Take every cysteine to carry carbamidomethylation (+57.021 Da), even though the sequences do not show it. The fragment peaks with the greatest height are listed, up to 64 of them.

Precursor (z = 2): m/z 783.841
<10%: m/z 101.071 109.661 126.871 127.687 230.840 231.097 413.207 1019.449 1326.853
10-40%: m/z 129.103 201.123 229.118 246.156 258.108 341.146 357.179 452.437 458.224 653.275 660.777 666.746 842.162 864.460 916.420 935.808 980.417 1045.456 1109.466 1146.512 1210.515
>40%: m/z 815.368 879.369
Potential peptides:
1. VEQTETPEMM(+15.99)EAR (uncertain)
2. VEQTETPEM(+15.99)MEAR (uncertain)
Localization is not certain.
Organism: Homo sapiens
Observed mass: 1565.667 Da
Annotation for the leading candidate: 246.16 -> y2, 653.28 -> y5, 879.37 -> y7, 980.42 -> y8, 1109.47 -> y9, 1210.52 -> y10, 229.12 -> b2, 357.18 -> b3, 458.22 -> b4, 1045.46 -> b9, 815.37 -> y7-CH4SO, 916.42 -> y8-CH4SO, 1146.51 -> y10-CH4SO, 660.78 -> y11-H2O 2+, 201.12 -> a2, 231.10 -> internal TE, 258.11 -> internal EQ, 101.07 -> imm(Q)

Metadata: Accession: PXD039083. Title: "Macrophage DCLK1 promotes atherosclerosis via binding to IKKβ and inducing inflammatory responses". Organism of origin: Homo sapiens. The sample: strain: HEK293T; material: cell lysate immunoprecipitate; genotype: Flag-DCLK1 overexpression; extract: co-immunoprecipitation. Digested with trypsin. Fragmentation: HCD; instrument: Q Exactive Plus.